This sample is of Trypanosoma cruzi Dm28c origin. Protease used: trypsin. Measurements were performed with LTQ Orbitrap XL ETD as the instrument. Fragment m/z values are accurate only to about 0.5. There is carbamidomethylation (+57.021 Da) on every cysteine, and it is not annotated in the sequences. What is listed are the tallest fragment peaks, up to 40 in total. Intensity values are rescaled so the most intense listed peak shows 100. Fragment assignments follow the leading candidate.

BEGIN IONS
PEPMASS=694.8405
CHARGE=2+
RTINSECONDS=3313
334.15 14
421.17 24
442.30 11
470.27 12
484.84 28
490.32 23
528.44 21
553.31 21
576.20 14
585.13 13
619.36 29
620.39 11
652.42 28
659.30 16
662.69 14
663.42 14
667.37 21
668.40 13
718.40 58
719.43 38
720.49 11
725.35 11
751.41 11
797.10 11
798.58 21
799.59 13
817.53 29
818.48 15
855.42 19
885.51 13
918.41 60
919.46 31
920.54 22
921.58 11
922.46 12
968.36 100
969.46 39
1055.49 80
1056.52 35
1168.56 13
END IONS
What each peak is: 968.36 -> y8, 484.84 -> y8^2+, 1055.49 -> y9, 528.44 -> y9^2+, 1168.56 -> y10, 334.15 -> b3, 421.17 -> b4, 663.42 -> b6-H2O, 490.32 -> a5, 969.46 -> y8 M+1
Call: GYISPYFVT(+27.99)DAK - less likely
Neutral mass: 1387.666 Da